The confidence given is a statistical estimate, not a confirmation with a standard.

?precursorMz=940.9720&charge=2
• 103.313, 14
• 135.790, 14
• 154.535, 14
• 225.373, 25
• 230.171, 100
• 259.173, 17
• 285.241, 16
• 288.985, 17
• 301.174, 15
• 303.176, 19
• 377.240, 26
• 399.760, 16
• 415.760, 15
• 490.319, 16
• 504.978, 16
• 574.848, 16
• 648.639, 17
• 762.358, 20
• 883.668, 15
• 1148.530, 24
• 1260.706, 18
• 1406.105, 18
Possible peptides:
1. [TMT6plex]-FLQDGTVEGC[Carbamidomethyl]LEQR | 90%
Modified residues: a TMT 6/10/11-plex tag on the N-terminus and carbamidomethylation on C10 | Calculated mass: 1879.9301 Da | Error: -0.3 ppm | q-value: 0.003 | Protein: C2 domain-containing protein 5 (C2CD5, Q86YS7) | Residues: 440-453 | Measured neutral mass: 1879.929 Da
Marked peaks:
• 103.313, 14 (?)
• 135.790, 14 (?)
• 154.535, 14 (?)
• 225.373, 25 (?)
• 230.171, 100 (intact tag)
• 259.173, 17 (?)
• 285.241, 16 (?)
• 288.985, 17 (?)
• 301.174, 15 (?)
• 303.176, 19 (y2)
• 377.240, 26 (b1)
• 399.760, 16 (?)
• 415.760, 15 (?)
• 490.319, 16 (b2)
• 504.978, 16 (?)
• 574.848, 16 (?)
• 648.639, 17 (?)
• 762.358, 20 (y6)
• 883.668, 15 (?)
• 1148.530, 24 (y10)
• 1260.706, 18 (?)
• 1406.105, 18 (?)

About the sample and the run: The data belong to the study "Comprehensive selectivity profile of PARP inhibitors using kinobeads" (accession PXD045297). This one is from Homo sapiens. The sample: material: lysate mix of HEK293, K-562, HepG2 cells and placenta; method: kinobeads pull-down, TMT labelled. The protease here was trypsin.